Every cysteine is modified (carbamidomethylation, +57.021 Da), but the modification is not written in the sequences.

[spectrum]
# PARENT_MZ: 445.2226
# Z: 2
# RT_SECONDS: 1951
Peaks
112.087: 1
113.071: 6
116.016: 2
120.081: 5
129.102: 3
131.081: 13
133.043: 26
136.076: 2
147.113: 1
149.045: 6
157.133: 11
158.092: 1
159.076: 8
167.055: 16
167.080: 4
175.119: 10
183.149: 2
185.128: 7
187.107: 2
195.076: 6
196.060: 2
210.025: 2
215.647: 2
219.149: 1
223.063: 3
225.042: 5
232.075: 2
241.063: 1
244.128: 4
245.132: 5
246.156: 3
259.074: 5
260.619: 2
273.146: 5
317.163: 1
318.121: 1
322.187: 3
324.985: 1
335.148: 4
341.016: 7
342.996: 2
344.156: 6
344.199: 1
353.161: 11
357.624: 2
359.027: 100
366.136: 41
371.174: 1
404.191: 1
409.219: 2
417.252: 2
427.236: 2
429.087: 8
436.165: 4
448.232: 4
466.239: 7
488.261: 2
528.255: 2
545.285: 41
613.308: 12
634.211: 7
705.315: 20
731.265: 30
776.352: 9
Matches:
#1 LACPICR, probability 99%
Mods: only the fixed ones | Molecular formula: C36H64N12O10S2 | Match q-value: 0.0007 | Neutral mass: 888.431 Da | Residues the ladder does not order: none
What each peak is: {"imm(R-NH3)": 112.087, "imm(C(cam))": 133.043, "a2": 157.133, "y1-NH3": 158.092, "y1": 175.119, "b2": 185.128, "y4++": 273.146, "a3": 317.163, "y2-NH3": 318.121, "y2": 335.148, "y5++": 353.161, "internal-CPI": 371.174, "y3": 448.232, "y4-NH3": 528.255, "y4": 545.285, "y5": 705.315, "y6": 776.352}

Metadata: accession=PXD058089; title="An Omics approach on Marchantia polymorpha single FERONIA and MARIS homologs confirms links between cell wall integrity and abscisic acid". The analysed material came from Marchantia polymorpha. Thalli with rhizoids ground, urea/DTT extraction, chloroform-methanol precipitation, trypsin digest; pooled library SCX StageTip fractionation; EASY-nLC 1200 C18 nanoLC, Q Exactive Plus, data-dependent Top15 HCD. Experimental condition: run type: fraction series; material: thallus with rhizoids; pooled conditions: Tak-1, Tak-2, Mpfer-1, Mpmri-1; extract: strong cation exchange fractionation; fraction: SCX fraction 7. The proteins were cleaved with trypsin. MS instrument: Q Exactive Plus | fragmentation: HCD.